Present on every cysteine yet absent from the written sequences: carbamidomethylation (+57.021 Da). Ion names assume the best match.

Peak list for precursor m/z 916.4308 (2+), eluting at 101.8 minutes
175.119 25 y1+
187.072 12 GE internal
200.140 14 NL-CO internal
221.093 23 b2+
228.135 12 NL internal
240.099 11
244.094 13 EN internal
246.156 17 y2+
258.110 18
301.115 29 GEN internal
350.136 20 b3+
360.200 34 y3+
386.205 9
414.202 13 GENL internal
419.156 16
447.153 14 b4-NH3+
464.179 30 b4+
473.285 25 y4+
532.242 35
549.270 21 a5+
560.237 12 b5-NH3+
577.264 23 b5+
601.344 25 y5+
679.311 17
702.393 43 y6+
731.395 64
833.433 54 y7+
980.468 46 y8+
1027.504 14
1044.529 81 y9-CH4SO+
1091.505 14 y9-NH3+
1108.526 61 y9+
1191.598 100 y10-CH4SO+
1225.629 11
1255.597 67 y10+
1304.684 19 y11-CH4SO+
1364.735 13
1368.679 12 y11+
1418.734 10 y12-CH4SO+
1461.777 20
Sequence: YGENLFQM[Oxidation]MTQLNAR - high
PTMs: oxidation on M8
Molecular formula: C78H122N22O25S2
Monoisotopic mass: 1830.8393 Da
Precursor error: +4.2 ppm
Matched intensity: 79%
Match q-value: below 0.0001
Source protein: Arylphorin subunit alpha (A0A8R2C8Y4)
Position in protein: 267-281
Organism: Bombyx mori
Order not fixed by the main ion series: Y1-G2

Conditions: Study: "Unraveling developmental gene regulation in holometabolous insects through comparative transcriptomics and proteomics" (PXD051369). The sample under study is from Bombyx mori. The sample: material: whole animal; time: pupa, day 3 post-pupation; stage: pupa. The proteins had been digested by trypsin. Instrument used: Orbitrap Exploris 480. Fragmentation used: HCD.